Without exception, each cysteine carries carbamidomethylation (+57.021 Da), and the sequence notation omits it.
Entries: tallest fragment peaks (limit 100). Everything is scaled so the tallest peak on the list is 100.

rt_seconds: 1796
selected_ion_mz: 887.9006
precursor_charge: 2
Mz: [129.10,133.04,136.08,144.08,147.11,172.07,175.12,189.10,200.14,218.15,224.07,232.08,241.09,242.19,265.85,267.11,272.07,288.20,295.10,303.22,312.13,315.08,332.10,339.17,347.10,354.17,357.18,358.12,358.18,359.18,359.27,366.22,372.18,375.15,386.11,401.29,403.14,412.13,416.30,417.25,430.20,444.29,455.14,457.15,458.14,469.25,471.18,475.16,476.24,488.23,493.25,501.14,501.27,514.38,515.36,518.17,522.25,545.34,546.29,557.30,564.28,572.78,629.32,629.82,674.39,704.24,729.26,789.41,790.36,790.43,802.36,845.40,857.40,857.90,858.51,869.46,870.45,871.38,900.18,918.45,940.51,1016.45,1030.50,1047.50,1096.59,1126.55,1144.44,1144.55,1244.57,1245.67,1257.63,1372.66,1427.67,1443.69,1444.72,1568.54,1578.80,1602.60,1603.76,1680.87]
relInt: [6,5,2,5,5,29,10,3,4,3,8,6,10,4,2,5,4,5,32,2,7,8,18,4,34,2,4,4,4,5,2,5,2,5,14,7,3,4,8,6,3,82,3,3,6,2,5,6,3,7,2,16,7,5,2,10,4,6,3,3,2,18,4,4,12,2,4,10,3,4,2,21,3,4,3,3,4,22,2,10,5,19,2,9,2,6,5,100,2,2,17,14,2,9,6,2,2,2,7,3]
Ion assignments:
* 147.11 = y1
* 303.22 = y2
* 416.30 = y3
* 545.34 = y4
* 674.39 = y5
* 789.41 = y6
* 918.45 = y7
* 1047.50 = y8
* 1144.55 = y9
* 572.78 = y9++
* 1257.63 = y10
* 629.32 = y10++
* 1372.66 = y11
* 1443.69 = y12
* 802.36 = y13++
* 172.07 = b1
* 332.10 = b2
* 403.14 = b3
* 518.17 = b4
* 129.10 = y1-H2O
* 315.08 = b2-NH3
* 386.11 = b3-NH3
* 501.14 = b4-NH3
* 144.08 = a1
* 232.08 = int CA
* 347.10 = int CAD
* 354.17 = int EEL-H2O
* 372.18 = int EEL
* 471.18 = int PEED
* 133.04 = imm C(cam)
* 629.82 = y10++ isotope
Ranked matches:
  (carb)-QCADLPEEDEELRK, 0.99
Mods: carbamylation on the N-terminus; Formula: C71H115N21O30S; Backbone bonds with an ion: 13 of 13; Organism: Homo sapiens; Measured neutral mass: 1773.787 Da; Order taken from the database: none

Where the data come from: Derived from Homo sapiens. Conditions of this sample: clinical group: histologically normal; time: adult; material: monocytes; extract: basic reversed-phase peptide fractionation; method: basic reversed-phase fractionation, LTQ Orbitrap Elite; fraction: 03. Proteolytic enzyme: trypsin. Fragmentation technique: HCD.